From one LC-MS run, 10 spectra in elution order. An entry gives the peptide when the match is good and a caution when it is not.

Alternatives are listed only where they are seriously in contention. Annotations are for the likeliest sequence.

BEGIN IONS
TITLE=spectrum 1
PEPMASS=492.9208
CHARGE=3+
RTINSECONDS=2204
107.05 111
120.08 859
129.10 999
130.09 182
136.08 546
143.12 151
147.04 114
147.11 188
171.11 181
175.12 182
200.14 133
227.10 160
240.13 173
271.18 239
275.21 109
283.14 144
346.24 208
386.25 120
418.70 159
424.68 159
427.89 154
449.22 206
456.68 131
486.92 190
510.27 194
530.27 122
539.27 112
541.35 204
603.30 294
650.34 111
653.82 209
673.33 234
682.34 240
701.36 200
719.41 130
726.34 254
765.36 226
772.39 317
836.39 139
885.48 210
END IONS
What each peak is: y7-64 772.39 | y11^2 603.30 | y13^2 682.34 | y13-18^2 673.33 | y6 765.36 | y8-64 885.48 | y12^2 653.82 | y6-64 701.36 | b6-18 510.27 | precursor-18^3 486.92 | y1 175.12 | b2 171.11 | y7^2 418.70 | a2 143.12 | y4^2 283.14 | y7 836.39 | y9-18^2 530.27 | y3-64 386.25 | y9^2 539.27 | y13-64^2 650.34
Best hit: LGTGAQLAAEDKM[Oxidation]R
Estimated confidence: 0.99

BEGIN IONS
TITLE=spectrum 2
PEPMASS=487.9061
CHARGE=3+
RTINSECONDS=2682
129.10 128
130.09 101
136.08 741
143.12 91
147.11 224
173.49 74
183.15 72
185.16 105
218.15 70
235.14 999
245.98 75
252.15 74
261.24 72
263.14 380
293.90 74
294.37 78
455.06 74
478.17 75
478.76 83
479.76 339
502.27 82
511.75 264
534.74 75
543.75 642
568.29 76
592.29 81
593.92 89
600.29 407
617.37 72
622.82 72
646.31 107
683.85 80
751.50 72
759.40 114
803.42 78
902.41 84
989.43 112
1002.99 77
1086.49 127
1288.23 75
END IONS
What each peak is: a2 235.14 | Y immonium 136.08 | y9^2 543.75 | y10^2 600.29 | b2 263.14 | y9-64^2 511.75 | y1 147.11 | y1-18 129.10 | y9 1086.49 | y8 989.43 | y1-17 130.09 | y7 902.41 | y10-64^2 568.29 | y9-18^2 534.74
Best hit: YVLPSEDHM[Oxidation]VQK
Estimated confidence: 0.90

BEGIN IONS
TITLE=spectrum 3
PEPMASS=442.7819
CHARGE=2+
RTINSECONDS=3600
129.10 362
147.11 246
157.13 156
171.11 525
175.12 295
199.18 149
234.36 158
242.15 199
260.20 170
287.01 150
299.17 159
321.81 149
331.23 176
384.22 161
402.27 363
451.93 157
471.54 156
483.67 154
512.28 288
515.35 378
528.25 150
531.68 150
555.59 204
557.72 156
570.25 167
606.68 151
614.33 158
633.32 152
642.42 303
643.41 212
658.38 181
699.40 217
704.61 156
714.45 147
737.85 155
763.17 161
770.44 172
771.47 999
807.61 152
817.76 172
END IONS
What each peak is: y8 771.47 | b2 171.11 | y5 515.35 | y4 402.27 | y1-18 129.10 | y1 147.11 | y6 643.41 | b3 242.15 | y3 331.23 | y2 260.20 | int. AQIA 384.22 | y7 714.45
Best hit: LGAQIAALK
Estimated confidence: 0.80
Lower-ranked matches: LGAQLAALK [0.20]

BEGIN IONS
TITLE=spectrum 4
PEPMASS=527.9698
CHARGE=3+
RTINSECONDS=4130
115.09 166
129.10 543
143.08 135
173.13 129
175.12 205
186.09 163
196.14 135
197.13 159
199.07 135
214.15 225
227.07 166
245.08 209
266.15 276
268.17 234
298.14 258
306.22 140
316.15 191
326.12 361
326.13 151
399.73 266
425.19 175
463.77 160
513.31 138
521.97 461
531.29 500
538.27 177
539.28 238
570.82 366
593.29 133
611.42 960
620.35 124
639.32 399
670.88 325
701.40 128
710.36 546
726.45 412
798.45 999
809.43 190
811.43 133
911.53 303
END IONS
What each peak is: y8 798.45 | y5 531.29 | precursor-18^3 521.97 | y11^2 570.82 | y13^2 670.88 | y5^2 266.15 | y8^2 399.73 | int. TVD-18 298.14 | b5-18 539.28 | int. PGL 268.17 | a2 214.15 | y1 175.12 | int. TVD 316.15 | y9^2 463.77 | y10^2 513.31 | y7 701.40 | y12^2 620.35
Best hit: QLTVDVKPGLPTGTR
Estimated confidence: 0.99

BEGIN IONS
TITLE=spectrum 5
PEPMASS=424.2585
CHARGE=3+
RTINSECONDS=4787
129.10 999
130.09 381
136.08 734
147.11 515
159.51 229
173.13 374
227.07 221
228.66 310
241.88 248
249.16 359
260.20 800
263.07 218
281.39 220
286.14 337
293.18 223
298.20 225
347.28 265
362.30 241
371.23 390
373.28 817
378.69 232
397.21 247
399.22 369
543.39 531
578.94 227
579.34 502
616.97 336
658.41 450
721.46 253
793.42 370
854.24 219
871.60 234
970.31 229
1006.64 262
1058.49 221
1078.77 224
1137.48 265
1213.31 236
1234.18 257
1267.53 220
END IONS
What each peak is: y1-18 129.10 | y3 373.28 | y2 260.20 | y5 543.39 | y1 147.11 | y10^2 579.34 | y6 658.41 | b3 371.23 | y1-17 130.09 | int. DGLL 399.22 | int. DGL 286.14
Best hit: LKELEDGLLLK
Estimated confidence: 0.99

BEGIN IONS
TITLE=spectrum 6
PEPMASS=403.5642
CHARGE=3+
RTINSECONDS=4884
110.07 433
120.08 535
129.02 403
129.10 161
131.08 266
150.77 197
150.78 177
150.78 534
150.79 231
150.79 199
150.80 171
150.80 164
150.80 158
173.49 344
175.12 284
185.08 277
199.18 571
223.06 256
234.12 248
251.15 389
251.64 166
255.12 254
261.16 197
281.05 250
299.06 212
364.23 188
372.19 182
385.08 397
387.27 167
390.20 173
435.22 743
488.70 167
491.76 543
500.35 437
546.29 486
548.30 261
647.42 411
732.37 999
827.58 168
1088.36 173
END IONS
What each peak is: y7 732.37 | y8^2 435.22 | a2 199.18 | y9^2 491.76 | y6 546.29 | H immonium 110.07 | y3^2 131.08 | y10^2 548.30 | y3 261.16 | int. LLH 364.23 | y4-18 372.19 | y4 390.20 | y1-18 129.10
Best hit: LLLHWGVEGGK
Estimated confidence: 0.99

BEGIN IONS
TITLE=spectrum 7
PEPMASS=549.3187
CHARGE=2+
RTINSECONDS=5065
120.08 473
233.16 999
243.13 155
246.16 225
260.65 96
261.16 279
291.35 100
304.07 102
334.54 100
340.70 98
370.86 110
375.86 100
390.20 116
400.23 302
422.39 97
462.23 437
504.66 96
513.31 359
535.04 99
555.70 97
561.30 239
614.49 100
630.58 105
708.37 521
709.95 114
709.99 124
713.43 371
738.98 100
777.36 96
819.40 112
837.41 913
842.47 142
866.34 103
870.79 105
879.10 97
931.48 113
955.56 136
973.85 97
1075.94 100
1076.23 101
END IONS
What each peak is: y7 713.43 | y5 513.31 | y4 400.23 | y2 246.16 | y8 842.47 | y9 955.56
Best hit: AALESLLGPAR
Estimated confidence: 0.99
Probably co-isolated: FLEFVSEAR, charge 2, m/z 549.28; its peaks: b2 261.16 | b3 390.20 | y4 462.23 | y5 561.30 | y6 708.37 | y7 837.41

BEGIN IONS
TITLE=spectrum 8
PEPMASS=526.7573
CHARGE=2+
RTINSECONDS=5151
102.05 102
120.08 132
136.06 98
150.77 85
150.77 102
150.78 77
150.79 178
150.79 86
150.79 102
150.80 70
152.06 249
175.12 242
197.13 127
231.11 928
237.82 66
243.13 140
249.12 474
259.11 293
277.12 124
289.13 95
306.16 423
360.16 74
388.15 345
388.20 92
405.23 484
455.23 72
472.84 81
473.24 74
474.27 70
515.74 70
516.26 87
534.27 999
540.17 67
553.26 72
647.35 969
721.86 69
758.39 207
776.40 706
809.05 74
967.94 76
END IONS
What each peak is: y4 534.27 | y5 647.35 | y6 776.40 | y3 405.23 | a2 249.12 | y2 306.16 | b3-18 388.15 | b2-18 259.11 | y1 175.12 | y6-18 758.39 | int. EL 243.13 | F immonium 120.08 | b2 277.12 | a1 102.05 | y2-17 289.13 | y3-17 388.20 | y4-18 516.26 | int. EVM 360.16 | int. LEVM 473.24
Best hit: EFELEVMR
Estimated confidence: 0.99

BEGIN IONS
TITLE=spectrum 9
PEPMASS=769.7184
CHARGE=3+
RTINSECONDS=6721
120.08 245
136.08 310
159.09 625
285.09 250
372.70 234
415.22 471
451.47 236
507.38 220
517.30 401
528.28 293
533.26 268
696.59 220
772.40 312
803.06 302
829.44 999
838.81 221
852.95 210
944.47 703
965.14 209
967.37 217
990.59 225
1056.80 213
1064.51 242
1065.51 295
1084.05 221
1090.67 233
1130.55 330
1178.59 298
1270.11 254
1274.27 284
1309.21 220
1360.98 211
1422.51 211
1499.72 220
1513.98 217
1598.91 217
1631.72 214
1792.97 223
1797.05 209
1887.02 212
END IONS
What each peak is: y8 829.44 | y9 944.47 | W immonium 159.09 | y8^2 415.22 | y5 517.30 | y10 1130.55 | b7 772.40 | Y immonium 136.08 | b9 isotope 1065.51 | b5 528.28 | F immonium 120.08 | b9 1064.51
Best hit: DGIKNPFYELWDPTNPATTK
Estimated confidence: 0.90

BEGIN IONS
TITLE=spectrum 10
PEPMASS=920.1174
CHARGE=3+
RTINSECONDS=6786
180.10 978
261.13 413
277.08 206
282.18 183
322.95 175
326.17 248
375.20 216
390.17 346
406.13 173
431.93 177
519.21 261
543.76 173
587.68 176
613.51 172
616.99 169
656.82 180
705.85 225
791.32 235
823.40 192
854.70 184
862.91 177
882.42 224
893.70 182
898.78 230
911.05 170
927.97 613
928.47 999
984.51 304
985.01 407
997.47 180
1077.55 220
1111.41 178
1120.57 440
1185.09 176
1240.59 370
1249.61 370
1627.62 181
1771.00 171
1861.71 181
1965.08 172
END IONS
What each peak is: y18^2 isotope 928.47 | y18^2 927.97 | y22^2 1120.57 | b2 261.13 | y19^2 isotope 985.01 | y24^2 1249.61 | y12 1240.59 | b3 390.17 | y19^2 984.51 | b4 519.21 | b3-64 326.17 | b7 791.32 | precursor-64^3 898.78 | y14^2 705.85 | y25^3 882.42 | y3 375.20 | int. PLA 282.18 | y9 997.47 | y23^2 1185.09 | int. M[Oxidation]EE 406.13
Best hit: IM[Oxidation]EESGQLPLAYVAAATHGLAEDAER
Estimated confidence: 0.90

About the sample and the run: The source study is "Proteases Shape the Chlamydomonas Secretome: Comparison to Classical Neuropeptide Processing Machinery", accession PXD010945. The biological source of the sample is Chlamydomonas reinhardtii. The sample: material: soluble secretome of mating gametes; extract: SDS-PAGE gel slice, tryptic digest. Digested with trypsin. These spectra were measured on Orbitrap Fusion.